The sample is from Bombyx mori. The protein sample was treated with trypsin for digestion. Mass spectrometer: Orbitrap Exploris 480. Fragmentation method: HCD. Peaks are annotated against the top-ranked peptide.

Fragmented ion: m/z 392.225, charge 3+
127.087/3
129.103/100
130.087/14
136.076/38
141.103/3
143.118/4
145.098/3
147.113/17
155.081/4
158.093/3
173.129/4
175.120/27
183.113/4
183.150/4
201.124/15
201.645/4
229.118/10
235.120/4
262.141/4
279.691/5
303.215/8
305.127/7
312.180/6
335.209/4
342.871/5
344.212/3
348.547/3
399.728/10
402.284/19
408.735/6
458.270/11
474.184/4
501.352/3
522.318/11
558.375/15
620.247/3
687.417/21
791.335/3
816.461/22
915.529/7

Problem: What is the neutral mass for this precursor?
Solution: 1173.653 Da, which is the difference m/z − 1.00728 multiplied by 3.

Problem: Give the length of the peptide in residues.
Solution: Residue count: 10.

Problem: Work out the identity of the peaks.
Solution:
175.120: y1 +R
303.215: y2 +K
402.284: y3 +V
201.645: y3^2
501.352: y4 +V
558.375: y5 +G
279.691: y5^2
687.417: y6 +E
344.212: y6^2
816.461: y7 +E
408.735: y7^2
915.529: y8 +V
458.270: y8^2
522.318: y9^2 +K
348.547: y9^3
158.093: y1-NH3
335.209: y6-H2O^2
399.728: y7-H2O^2
201.124: internal VE-CO
229.118: internal VE

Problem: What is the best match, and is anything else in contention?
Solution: MKVEEGVVKR (firm)